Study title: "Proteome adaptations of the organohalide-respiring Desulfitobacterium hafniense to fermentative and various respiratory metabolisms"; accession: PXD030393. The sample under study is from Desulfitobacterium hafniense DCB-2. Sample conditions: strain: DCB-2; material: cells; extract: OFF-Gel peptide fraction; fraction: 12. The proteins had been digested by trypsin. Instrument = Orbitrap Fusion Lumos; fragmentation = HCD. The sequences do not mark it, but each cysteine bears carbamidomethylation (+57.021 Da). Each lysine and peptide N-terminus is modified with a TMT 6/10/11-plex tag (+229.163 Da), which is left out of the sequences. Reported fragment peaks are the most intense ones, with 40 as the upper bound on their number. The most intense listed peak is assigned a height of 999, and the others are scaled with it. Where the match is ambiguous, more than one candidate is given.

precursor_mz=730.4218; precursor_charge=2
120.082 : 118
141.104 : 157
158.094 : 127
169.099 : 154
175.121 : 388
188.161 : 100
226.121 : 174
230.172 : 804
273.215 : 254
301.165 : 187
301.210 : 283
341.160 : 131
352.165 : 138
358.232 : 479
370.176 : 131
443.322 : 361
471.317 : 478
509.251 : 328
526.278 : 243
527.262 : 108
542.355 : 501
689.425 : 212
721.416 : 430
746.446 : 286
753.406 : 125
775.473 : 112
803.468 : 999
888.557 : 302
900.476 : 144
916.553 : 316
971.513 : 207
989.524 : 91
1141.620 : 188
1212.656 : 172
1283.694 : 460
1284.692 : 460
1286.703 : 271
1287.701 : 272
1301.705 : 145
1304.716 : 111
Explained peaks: 175.121 y1 +R; 989.524 y10; 301.210 b1 +A; 358.232 b2 +G; 471.317 b3 +L; 542.355 b4 +A; 689.425 b5 +F; 746.446 b6 +G; 803.468 b7 +G; 916.553 b8 +I; 158.094 y1-NH3; 527.262 y5-NH3; 273.215 a1; 443.322 a3; 775.473 a7; 888.557 a8; 721.416 prec-H2O++; 370.176 P(+15.99)AGQ internal; 120.082 immonium F; 230.172 tag ion
Rank 1: AGLAFGGIP(+15.99)AGQR (prob. 70%)
Measured neutral mass: 1458.829 Da